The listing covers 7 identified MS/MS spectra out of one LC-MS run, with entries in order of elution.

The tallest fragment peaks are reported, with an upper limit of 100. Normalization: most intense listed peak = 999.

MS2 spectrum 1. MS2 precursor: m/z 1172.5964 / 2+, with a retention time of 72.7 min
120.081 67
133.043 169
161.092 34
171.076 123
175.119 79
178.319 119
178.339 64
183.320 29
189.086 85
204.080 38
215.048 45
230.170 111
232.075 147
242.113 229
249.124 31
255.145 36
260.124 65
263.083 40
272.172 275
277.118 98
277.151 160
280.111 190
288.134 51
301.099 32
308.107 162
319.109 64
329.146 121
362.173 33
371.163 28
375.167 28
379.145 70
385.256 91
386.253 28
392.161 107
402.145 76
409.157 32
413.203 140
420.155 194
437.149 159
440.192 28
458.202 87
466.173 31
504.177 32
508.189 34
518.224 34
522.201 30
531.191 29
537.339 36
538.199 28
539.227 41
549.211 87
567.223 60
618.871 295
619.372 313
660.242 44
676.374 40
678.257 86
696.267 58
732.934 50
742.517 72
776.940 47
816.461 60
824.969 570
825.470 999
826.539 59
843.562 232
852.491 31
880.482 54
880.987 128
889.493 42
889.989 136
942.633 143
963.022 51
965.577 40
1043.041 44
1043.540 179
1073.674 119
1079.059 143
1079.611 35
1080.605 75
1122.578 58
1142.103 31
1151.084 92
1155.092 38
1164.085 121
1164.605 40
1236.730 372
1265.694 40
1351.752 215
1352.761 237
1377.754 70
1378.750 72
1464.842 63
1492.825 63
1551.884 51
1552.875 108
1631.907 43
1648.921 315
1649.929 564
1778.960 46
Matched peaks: y1 +R = 175.119; y2 +P = 272.172; y3 +I = 385.256; y4 +K[TMT6plex] = 742.517; y5 +T = 843.562; y6 +V = 942.633; y7 +M = 1073.674; y8 +Y = 1236.730; y9 +D = 1351.752; y9^2 = 676.374; y10 +L = 1464.842; y10^2 = 732.934; y11 +S = 1551.884; y12 +P = 1648.921; y12^2 = 824.969; y13^2 +E = 889.493; y14^2 +F = 963.022; y15^2 +C[Carbamidomethyl] = 1043.041; b2 +TS = 189.086; b3 +A = 260.124; b4 +C[Carbamidomethyl] = 420.155; b5 +F = 567.223; b6 +E = 696.267; y2-NH3 = 255.145; y5-NH3 = 826.539; y12-NH3 = 1631.907; y12-NH3^2 = 816.461; y13-H2O^2 = 880.482; y13-NH3^2 = 880.987; b2-H2O = 171.076; b3-H2O = 242.113; b4-H2O = 402.145; b5-H2O = 549.211; b6-H2O = 678.257; a2 = 161.092; a4 = 392.161; a5 = 539.227; prec-NH3^2 = 1164.085; AC[Carbamidomethyl]-CO internal = 204.080; AC[Carbamidomethyl] internal = 232.075; FE-CO internal = 249.124; FE internal = 277.118; C[Carbamidomethyl]F-CO internal = 280.111; SAC[Carbamidomethyl]-H2O internal = 301.099; C[Carbamidomethyl]F internal = 308.107; SAC[Carbamidomethyl] internal = 319.109; AC[Carbamidomethyl]F internal = 379.145; PSLD internal = 413.203; C[Carbamidomethyl]FE internal = 437.149; SAC[Carbamidomethyl]F internal = 466.173; AC[Carbamidomethyl]FE internal = 508.189; imm F = 120.081; imm C(cam) = 133.043; intact tag = 230.170; y12^2 isotope = 825.470; y9 isotope = 1352.761; y12 isotope = 1649.929
Candidates:
  TSAC[Carbamidomethyl]FEPSLDYMVTK[TMT6plex]IPR | very high, 99%
Formula: C101[13C]4H167N24[15N]O31S2
Theoretical neutral mass: 2343.1806 Da
Observed mass: 2343.178 Da
Residues whose order the peaks leave open: T1-S2

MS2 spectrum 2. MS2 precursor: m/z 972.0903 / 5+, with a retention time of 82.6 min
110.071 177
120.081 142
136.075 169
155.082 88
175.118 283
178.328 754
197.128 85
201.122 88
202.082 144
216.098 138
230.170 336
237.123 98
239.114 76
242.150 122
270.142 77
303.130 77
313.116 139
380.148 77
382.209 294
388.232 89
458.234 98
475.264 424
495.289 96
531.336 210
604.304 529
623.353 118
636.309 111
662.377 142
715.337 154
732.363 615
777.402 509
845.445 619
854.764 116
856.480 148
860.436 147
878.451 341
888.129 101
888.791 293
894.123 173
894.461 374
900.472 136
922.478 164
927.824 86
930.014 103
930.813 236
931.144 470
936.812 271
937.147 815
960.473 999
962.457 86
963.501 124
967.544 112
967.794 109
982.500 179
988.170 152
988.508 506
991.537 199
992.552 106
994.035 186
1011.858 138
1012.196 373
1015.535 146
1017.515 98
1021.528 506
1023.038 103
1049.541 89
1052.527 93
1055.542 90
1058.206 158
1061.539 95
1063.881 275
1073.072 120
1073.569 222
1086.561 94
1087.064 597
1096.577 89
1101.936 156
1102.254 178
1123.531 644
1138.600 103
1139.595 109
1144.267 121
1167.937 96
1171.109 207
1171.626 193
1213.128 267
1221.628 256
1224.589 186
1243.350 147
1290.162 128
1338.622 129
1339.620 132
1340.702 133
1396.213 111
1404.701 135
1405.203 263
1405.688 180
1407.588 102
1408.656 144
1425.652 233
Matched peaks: y1 +R = 175.118; y3 +NV = 388.232; y4 +S = 475.264; y5 +E = 604.304; y6 +Q = 732.363; y7 +L = 845.445; y8 +D = 960.473; y9 +Y = 1123.531; y10 +T = 1224.589; y11 +N = 1338.622; y12 +S = 1425.652; b3 +[TMT6plex]-STL = 531.336; b4 +M = 662.377; b5 +D = 777.402; b6 +T = 878.451; b7 +L = 991.537; b8 +F = 1138.600; b13^2 = 994.035; b15^2 +GE = 1087.064; b17^2 +PA = 1171.109; b18^2 +T = 1221.628; b19^2 +H = 1290.162; b19^3 = 860.436; b20^2 +T = 1340.702; b20^3 = 894.123; b21^2 +Q = 1404.701; b21^3 = 936.812; b23^3 +PG = 988.170; b25^3 +VQ = 1063.881; b27^3 +LQ = 1144.267; y4-NH3 = 458.234; y6-NH3 = 715.337; y12-NH3 = 1408.656; b18-NH3^2 = 1213.128; b21-NH3^2 = 1396.213; PG internal = 155.082; SN internal = 202.082; NT internal = 216.098; TH internal = 239.114; QL internal = 242.150; PAT internal = 270.142; SNT internal = 303.130; TYD internal = 380.148; QPGV internal = 382.209; PGVQL internal = 495.289; PGVQLQ internal = 623.353; PATHTQ internal = 636.309; imm H = 110.071; imm F = 120.081; imm Y = 136.075; intact tag = 230.170; b20^3 isotope = 894.461; b21^3 isotope = 937.147; b23^3 isotope = 988.508; b8 isotope = 1139.595; y11 isotope = 1339.620; b21^2 isotope = 1405.203
Candidates:
  [TMT6plex]-STLMDTLFNTK[TMT6plex]FEGEPATHTQPGVQLQSNTYDLQESNVR selected as M+1 | very high, 98%
Formula: C205[13C]8H334N54[15N]2O71S
Theoretical neutral mass: 4854.4176 Da
Observed mass: 4855.415 Da (M+1 peak)
Residues whose order the peaks leave open: S1-L3, N9-E13, G14-E15, P16-A17, P22-G23, V24-Q25, L26-Q27, N37-V38

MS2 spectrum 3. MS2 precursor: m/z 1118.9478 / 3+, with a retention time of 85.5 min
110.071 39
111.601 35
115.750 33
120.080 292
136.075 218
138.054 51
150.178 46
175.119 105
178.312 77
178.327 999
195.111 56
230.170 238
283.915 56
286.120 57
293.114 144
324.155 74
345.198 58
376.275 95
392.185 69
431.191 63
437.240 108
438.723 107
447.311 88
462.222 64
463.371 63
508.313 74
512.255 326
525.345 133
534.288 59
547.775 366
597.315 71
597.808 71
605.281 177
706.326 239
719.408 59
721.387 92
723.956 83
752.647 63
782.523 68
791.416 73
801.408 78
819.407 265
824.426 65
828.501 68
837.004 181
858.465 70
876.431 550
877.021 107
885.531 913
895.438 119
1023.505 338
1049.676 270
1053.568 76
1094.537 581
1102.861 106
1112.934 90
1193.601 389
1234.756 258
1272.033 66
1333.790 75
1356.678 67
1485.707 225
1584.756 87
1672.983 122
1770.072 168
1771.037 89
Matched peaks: y1 +R = 175.119; y4 +HLK[TMT6plex] = 782.523; y7 +PAV = 1049.676; y7^2 = 525.345; y9 +GQ = 1234.756; y11^2 +LV = 723.956; y13 +PE = 1672.983; y13^2 = 837.004; y14 +P = 1770.072; y14^2 = 885.531; b1 +[TMT6plex]-D = 345.198; b3 +ME = 605.281; b4 +T = 706.326; b5 +I = 819.407; b6 +G = 876.431; b7 +F = 1023.505; b8 +A = 1094.537; b9 +V = 1193.601; b10 +Y = 1356.678; b11 +E = 1485.707; b12 +V = 1584.756; y13-NH3^2 = 828.501; y14-NH3^2 = 877.021; b5-H2O = 801.408; a5 = 791.416; prec-NH3^3 = 1112.934; PP internal = 195.111; YE internal = 293.114; PPE internal = 324.155; PPEL internal = 437.240; imm H = 110.071; imm F = 120.080; imm Y = 136.075; intact tag = 230.170
Candidates:
  [TMT6plex]-DMETIGFAVYEVPPELVGQPAVHLK[TMT6plex]R selected as M+1 | very high, 99%
Formula: C148[13C]8H247N35[15N]2O42S
Theoretical neutral mass: 3352.8259 Da
Observed mass: 3353.822 Da (M+1 peak)
Residues whose order the peaks leave open: M2-E3, P14-E15, L16-V17, G18-Q19, P20-V22, H23-K25

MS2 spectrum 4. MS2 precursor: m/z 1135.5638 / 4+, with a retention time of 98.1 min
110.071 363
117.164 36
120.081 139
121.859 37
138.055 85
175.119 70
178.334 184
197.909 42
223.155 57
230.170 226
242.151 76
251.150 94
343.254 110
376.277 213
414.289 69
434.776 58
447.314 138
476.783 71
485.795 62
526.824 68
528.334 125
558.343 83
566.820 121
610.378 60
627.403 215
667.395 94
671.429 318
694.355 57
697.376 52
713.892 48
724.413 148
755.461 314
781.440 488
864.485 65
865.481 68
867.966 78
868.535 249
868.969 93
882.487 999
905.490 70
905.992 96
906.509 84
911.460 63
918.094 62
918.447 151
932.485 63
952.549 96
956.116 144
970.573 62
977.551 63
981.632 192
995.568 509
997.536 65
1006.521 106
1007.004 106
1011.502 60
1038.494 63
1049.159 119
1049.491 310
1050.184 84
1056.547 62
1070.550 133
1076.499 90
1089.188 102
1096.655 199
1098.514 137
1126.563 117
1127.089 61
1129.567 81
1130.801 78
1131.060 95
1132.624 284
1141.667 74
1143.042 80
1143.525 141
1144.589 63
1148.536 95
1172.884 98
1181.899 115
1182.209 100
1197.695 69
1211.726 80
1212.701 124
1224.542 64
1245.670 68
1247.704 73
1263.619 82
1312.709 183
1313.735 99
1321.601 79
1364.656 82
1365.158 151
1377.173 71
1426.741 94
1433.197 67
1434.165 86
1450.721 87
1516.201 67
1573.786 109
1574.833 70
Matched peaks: y1 +K[TMT6plex] = 376.277; y2 +A = 447.314; y3 +Y = 610.378; y4 +G = 667.395; y5 +G = 724.413; y6 +G = 781.440; y7 +T = 882.487; y8 +L = 995.568; y9 +H = 1132.624; y9^2 = 566.820; y18^2 = 1143.042; y21^2 +GAI = 1263.619; y23^2 +SD = 1364.656; b1 +[TMT6plex]-L = 343.254; b2 +A = 414.289; b3 +N = 528.334; b4 +V = 627.403; b5 +Q = 755.461; b6 +L = 868.535; b7 +L = 981.632; b8 +D = 1096.655; b9 +T = 1197.695; b10 +D = 1312.709; b15^2 = 905.490; b17^2 +SD = 1006.521; b19^2 +GA = 1070.550; b20^2 +I = 1127.089; b24^3 = 918.094; b27^3 +MFD = 1049.159; y7-H2O = 864.485; y8-H2O = 977.551; b25-H2O^2 = 1433.197; prec-NH3^4 = 1130.801; LH-CO internal = 223.155; QL internal = 242.151; LH internal = 251.150; imm H = 110.071; imm F = 120.081; intact tag = 230.170; y7-H2O isotope = 865.481; b15^2 isotope = 905.992; b27^3 isotope = 1049.491; prec-NH3^4 isotope = 1131.060; y23^2 isotope = 1365.158
Candidates:
  [TMT6plex]-LANVQLLDTDGGFVHSDGAISC[Carbamidomethyl]HDMFDFLHLTGGGYAK[TMT6plex] selected as M+2 | very high, 99%
Formula: C196[13C]8H308N50[15N]2O61S2
Theoretical neutral mass: 4536.2248 Da
Observed mass: 4538.226 Da (M+2 peak)
Residues whose order the peaks leave open: G11-H15, S16-D17, G18-A19, S21-D24, M25-D27, F28-L29

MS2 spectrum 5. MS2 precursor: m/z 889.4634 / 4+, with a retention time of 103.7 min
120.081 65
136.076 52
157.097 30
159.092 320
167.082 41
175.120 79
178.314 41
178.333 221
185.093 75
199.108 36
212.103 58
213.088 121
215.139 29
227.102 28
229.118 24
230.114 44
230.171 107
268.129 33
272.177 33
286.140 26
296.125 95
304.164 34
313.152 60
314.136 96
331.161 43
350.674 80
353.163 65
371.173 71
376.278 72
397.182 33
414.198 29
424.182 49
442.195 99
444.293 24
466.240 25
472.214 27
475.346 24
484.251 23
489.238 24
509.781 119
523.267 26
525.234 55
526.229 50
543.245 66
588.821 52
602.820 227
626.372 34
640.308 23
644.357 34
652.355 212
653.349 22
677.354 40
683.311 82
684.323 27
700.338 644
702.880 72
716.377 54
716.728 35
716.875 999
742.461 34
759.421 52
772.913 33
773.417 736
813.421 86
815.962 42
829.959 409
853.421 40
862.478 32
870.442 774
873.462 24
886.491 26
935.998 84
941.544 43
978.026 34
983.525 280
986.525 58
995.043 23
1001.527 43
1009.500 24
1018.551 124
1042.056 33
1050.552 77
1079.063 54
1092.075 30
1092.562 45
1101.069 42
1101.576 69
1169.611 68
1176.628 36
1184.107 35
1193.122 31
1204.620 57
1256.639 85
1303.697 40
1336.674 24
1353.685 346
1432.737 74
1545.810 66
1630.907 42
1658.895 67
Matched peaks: y1 +R = 175.120; y2 +E = 304.164; y4 +NA = 489.238; y6 +PN = 700.338; y6^2 = 350.674; y7 +L = 813.421; y8 +G = 870.442; y9 +L = 983.525; y10 +W = 1169.611; y11 +S = 1256.639; y12 +P = 1353.685; y12^2 = 677.354; b3 +[TMT6plex]-REE = 644.357; b6 +FVQ = 1018.551; b6^2 = 509.781; b7 +W = 1204.620; b7^2 = 602.820; b8 +V = 1303.697; b8^2 = 652.355; b9 +E = 1432.737; b9^2 = 716.875; b10 +L = 1545.810; b10^2 = 773.417; b11 +L = 1658.895; b11^2 = 829.959; b13^2 +PD = 935.998; b14^2 +T = 986.525; b15^2 +Q = 1050.552; b16^2 +T = 1101.069; b18^2 +PS = 1193.122; y4-NH3 = 472.214; y6-NH3 = 683.311; y8-NH3 = 853.421; y12-NH3 = 1336.674; b5-NH3 = 873.462; b6-NH3 = 1001.527; b15-NH3^2 = 1042.056; b16-H2O^2 = 1092.075; b16-NH3^2 = 1092.562; b18-H2O^2 = 1184.107; a11 = 1630.907; PS-CO internal = 157.097; PS-H2O internal = 167.082; PS internal = 185.093; TP internal = 199.108; PN internal = 212.103; PD internal = 213.088; VE internal = 229.118; TQ internal = 230.114; TPS-H2O internal = 268.129; TPS internal = 286.140; PDT-H2O internal = 296.125; TQT-H2O internal = 313.152; PDT internal = 314.136; TQT internal = 331.161; PSW-H2O internal = 353.163; PSW internal = 371.173; PNNA internal = 397.182; QTPS internal = 414.198; PDTQ internal = 442.195; PNNAE internal = 526.229; PDTQT internal = 543.245; imm F = 120.081; imm W = 159.092; intact tag = 230.171; b16^2 isotope = 1101.576
Candidates:
  [TMT6plex]-REEFVQWVELLPDTQTPSWLGLPNNAER selected as M+1 | very high, 99%
Formula: C158[13C]4H246N41[15N]O48
Theoretical neutral mass: 3552.8204 Da
Observed mass: 3553.824 Da (M+1 peak)
Residues whose order the peaks leave open: R1-E3, F4-Q6, P12-D13, P23-N24, N25-A26

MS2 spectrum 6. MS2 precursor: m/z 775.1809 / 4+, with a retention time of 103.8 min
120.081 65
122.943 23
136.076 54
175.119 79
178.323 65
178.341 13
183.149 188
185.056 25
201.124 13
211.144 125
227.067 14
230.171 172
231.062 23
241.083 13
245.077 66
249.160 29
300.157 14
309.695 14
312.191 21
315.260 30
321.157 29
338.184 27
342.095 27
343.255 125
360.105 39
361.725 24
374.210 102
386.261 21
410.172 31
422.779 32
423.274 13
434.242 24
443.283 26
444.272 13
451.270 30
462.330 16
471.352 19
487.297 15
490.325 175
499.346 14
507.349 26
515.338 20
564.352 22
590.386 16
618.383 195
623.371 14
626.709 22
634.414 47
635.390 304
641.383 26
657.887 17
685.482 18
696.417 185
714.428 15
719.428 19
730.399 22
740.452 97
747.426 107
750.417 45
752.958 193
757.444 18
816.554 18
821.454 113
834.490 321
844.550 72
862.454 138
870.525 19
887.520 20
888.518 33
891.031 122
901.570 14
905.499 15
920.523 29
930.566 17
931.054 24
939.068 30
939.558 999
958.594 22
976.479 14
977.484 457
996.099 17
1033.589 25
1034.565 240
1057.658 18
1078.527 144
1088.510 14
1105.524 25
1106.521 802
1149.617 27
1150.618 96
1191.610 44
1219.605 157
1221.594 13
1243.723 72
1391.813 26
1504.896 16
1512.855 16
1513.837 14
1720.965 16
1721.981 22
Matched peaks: y1 +R = 175.119; y2 +Y = 338.184; y3 +L = 451.270; y4 +L = 564.352; y5 +A = 635.390; y6 +D = 750.417; y7 +A = 821.454; y8 +V = 920.523; y10 +GG = 1034.565; y11 +K[TMT6plex] = 1391.813; y11^2 = 696.417; y12 +L = 1504.896; y12^2 = 752.958; y13^2 +Y = 834.490; y14^2 +L = 891.031; y15^2 +P = 939.558; y15^3 = 626.709; y16^2 +I = 996.099; b1 +[TMT6plex]-L = 343.255; b2 +F = 490.325; b3 +Q = 618.383; b4 +E = 747.426; b5 +D = 862.454; b6 +D = 977.484; b7 +E = 1106.521; b8 +I = 1219.605; y2-NH3 = 321.157; y3-NH3 = 434.242; y15-NH3^2 = 931.054; b4-NH3 = 730.399; b7-H2O = 1088.510; a1 = 315.260; a2 = 462.330; a3 = 590.386; a4 = 719.428; a7 = 1078.527; a8 = 1191.610; IP-CO internal = 183.149; IP internal = 211.144; ED-H2O internal = 227.067; DD internal = 231.062; ED internal = 245.077; DAL internal = 300.157; EDD-H2O internal = 342.095; EDD internal = 360.105; PLY internal = 374.210; LK[TMT6plex] internal = 471.352; YLK[TMT6plex] internal = 634.414; PLYLK[TMT6plex] internal = 844.550; PLYLK[TMT6plex]G internal = 901.570; imm F = 120.081; imm Y = 136.076; intact tag = 230.171
Candidates:
  [TMT6plex]-LFQEDDEIPLYLK[TMT6plex]GGVADALLYR selected as M+1 | very high, 99%
Formula: C138[13C]8H228N30[15N]2O41
Theoretical neutral mass: 3095.6949 Da
Observed mass: 3096.694 Da (M+1 peak)
Residues whose order the peaks leave open: none

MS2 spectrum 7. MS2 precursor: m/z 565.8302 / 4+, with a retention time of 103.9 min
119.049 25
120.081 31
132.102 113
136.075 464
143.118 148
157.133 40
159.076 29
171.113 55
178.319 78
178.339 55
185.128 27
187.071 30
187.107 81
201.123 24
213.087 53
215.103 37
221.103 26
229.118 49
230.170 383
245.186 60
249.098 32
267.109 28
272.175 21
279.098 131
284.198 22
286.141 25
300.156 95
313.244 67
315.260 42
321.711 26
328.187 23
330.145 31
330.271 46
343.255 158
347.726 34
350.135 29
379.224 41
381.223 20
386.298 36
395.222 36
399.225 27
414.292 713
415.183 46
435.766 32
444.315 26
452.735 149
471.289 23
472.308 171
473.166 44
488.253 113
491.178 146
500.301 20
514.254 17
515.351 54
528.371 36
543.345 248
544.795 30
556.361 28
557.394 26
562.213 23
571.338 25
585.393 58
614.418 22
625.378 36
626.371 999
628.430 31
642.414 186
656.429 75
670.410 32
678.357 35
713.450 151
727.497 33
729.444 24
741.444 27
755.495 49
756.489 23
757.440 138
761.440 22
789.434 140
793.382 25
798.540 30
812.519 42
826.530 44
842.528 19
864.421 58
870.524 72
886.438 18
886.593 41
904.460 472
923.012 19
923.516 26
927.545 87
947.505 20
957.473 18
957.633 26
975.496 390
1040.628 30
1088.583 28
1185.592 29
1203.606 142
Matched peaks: y1 +I = 132.102; y2 +I = 245.186; y6 = 886.593; y7 +A = 957.633; y15^2 = 923.516; b1 +[TMT6plex]-L = 343.255; b2 +A = 414.292; b4 +PD = 626.371; b5 +Y = 789.434; b6 +D = 904.460; b7 +A = 975.496; b8 +L = 1088.583; b9 +D = 1203.606; b13^2 = 923.012; y3-H2O = 284.198; b9-H2O = 1185.592; a1 = 315.260; a2 = 386.298; a5 = 761.440; a7 = 947.505; VA-CO internal = 143.118; AL-CO internal = 157.133; DA-CO internal = 159.076; VA internal = 171.113; AL internal = 185.128; DA internal = 187.071; DV-CO internal = 187.107; LD-CO internal = 201.123; PD internal = 213.087; DV internal = 215.103; LD internal = 229.118; DY internal = 279.098; DVA internal = 286.141; DAL internal = 300.156; LDV internal = 328.187; YDA internal = 350.135; ALDV internal = 399.225; DALD internal = 415.183; NK[TMT6plex]-CO internal = 444.315; NK[TMT6plex] internal = 472.308; PDYD internal = 491.178; K[TMT6plex]IG internal = 528.371; ANK[TMT6plex] internal = 543.345; PDYDA internal = 562.213; NK[TMT6plex]I internal = 585.393; VANK[TMT6plex] internal = 642.414; ANK[TMT6plex]I internal = 656.429; imm Y = 136.075; intact tag = 230.170
Candidates:
  [TMT6plex]-LAPDYDALDVANK[TMT6plex]IGII selected as M+1 | very high, 99%
Formula: C98[13C]8H173N21[15N]2O30
Theoretical neutral mass: 2258.2928 Da
Observed mass: 2259.292 Da (M+1 peak)
Residues whose order the peaks leave open: P3-D4, N12-K13, I14-G15

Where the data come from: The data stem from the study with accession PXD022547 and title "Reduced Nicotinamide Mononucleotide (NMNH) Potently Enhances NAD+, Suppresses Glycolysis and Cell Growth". This one is from Homo sapiens. Experimental condition: material: cultured cells. The peptides come from proteins digested with trypsin. Acquired on Orbitrap Fusion Lumos with HCD.